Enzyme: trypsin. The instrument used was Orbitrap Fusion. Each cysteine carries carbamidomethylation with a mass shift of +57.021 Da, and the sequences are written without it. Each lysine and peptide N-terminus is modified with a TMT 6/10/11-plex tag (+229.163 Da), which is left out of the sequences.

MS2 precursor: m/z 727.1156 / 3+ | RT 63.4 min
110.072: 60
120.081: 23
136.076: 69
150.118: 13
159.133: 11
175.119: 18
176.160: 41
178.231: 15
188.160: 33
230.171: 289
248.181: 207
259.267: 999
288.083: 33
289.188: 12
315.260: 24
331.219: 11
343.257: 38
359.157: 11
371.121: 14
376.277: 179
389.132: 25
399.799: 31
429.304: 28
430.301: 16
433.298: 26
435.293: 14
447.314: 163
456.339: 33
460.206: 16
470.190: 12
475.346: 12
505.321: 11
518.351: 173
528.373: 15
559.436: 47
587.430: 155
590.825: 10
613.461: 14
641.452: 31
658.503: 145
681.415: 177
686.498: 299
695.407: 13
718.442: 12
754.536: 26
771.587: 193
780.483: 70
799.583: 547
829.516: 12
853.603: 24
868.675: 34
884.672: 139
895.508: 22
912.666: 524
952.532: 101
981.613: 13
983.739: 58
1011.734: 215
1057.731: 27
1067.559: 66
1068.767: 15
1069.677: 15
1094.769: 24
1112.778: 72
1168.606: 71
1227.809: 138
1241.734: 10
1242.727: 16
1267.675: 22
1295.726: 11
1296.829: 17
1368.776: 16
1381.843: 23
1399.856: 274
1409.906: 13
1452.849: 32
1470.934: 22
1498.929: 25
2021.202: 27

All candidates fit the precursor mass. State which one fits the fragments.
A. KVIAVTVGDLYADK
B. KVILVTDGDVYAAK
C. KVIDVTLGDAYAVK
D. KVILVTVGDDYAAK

Candidate B, KVILVTDGDVYAAK.

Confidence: 99%
Ions assigned:
ion	m/z
immonium Y	136.076
cleaved tag	230.171
internal-DGD	288.083
y1	376.277
internal-TDGD	389.132
y2-H2O	429.304
y2	447.314
y3	518.351
a1	559.436
b1	587.430
a2	658.503
y4	681.415
b2	686.498
a3	771.587
y5	780.483
b3	799.583
a4	884.672
y6	895.508
b4	912.666
y7	952.532
a5	983.739
b5	1011.734
y8	1067.559
b6-H2O	1094.769
b6	1112.778
y9	1168.606
b7	1227.809
y10	1267.675
b9-H2O	1381.843
b9	1399.856
a10	1470.934
b10	1498.929